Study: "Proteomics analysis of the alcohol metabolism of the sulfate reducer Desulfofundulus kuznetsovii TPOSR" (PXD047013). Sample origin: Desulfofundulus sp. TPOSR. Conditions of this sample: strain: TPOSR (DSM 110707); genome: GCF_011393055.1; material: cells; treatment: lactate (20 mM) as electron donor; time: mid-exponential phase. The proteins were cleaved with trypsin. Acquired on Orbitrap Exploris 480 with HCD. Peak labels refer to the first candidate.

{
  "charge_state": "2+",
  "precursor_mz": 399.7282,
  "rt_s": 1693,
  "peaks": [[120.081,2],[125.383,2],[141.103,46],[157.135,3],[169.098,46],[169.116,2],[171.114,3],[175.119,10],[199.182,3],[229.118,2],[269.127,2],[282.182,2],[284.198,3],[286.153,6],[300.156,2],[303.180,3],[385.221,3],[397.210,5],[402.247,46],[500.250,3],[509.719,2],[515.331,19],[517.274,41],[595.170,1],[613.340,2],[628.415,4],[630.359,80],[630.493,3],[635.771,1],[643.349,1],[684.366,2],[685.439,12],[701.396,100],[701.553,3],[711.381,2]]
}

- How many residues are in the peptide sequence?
  7 residues in total.

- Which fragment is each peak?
  m/z 701.396: y6
m/z 630.359: y5
m/z 169.098: b2
m/z 141.103: a2
m/z 402.247: y3
m/z 517.274: y4
m/z 175.119: y1
m/z 286.153: y2-17
m/z 397.210: b4
m/z 500.250: y4-17
m/z 385.221: y3-17
m/z 303.180: y2
m/z 282.182: b3
m/z 684.366: y6-17
m/z 300.156: int(AID)
m/z 229.118: int(ID)

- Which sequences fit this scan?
  PAIDVQR
Confidence: secure

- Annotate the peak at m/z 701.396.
  m/z 701.396 represents y6, namely the last 6 residues (AIDVQR), charge 1+.

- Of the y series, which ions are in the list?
  y1, y2, y3, y4, y5 and y6.

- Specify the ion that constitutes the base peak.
  Assignment for m/z 701.396: y6, i.e. the last 6 residues (AIDVQR), charge 1+.